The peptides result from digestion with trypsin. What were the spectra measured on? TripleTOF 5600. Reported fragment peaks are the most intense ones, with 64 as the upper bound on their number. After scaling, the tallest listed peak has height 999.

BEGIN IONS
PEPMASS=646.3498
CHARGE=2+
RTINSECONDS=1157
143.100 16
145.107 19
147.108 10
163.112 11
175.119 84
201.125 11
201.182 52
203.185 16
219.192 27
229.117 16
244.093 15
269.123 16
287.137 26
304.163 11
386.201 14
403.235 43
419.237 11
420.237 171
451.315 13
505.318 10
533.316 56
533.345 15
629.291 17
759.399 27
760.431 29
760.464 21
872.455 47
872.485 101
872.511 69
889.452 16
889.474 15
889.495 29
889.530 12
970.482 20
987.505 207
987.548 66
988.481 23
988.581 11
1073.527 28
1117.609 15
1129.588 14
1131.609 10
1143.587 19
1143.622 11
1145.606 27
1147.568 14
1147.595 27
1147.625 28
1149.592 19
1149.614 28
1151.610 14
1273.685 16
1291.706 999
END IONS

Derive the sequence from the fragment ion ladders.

The precursor at m/z 646.3498, charge 2+, has a neutral mass of 1290.685 Da.

y ions: C-terminus first, starting mass water plus a proton (19.018):
y1 175.119: +156.101 = R
y2 304.163: +129.044 = E
y3 403.235: +99.072 = V
y? 759.399: +356.164 = a gap of unknown composition
y? 872.485: +113.086 = L/I
What is left from the last y ion to MH+: 419.21 = D with the terminal +304.21

b series | from N-terminus | start H+ (1.007):
b1 420.237: +419.230 = D with the terminal +304.21
b2 533.316: +113.079 = L/I
b? 889.495: +356.179 = a gap of unknown composition
b? 988.581: +99.086 = V
b? 1117.609: +129.028 = E
(MH+ - H2O) less the final b ion: 156.07 = R

Sequence with mass gaps: (itraq8)-DL[356.179 Da]VER. Read L as L or I.

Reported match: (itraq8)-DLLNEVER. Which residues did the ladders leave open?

356.179 = LNE (calculated 356.170)
Its calculated mass is 1290.709 Da, and the precursor gives 1290.685.

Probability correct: 99%
Annotated peaks:
420.237  b1
872.485  y7
175.119  y1
533.316  b2
872.455  b5-NH3
403.235  y3
889.495  b5
759.399  y6
287.137  y2-NH3
760.464  b4
629.291  y5-NH3
1117.609  b7
386.201  y3-NH3
304.163  y2
988.581  b6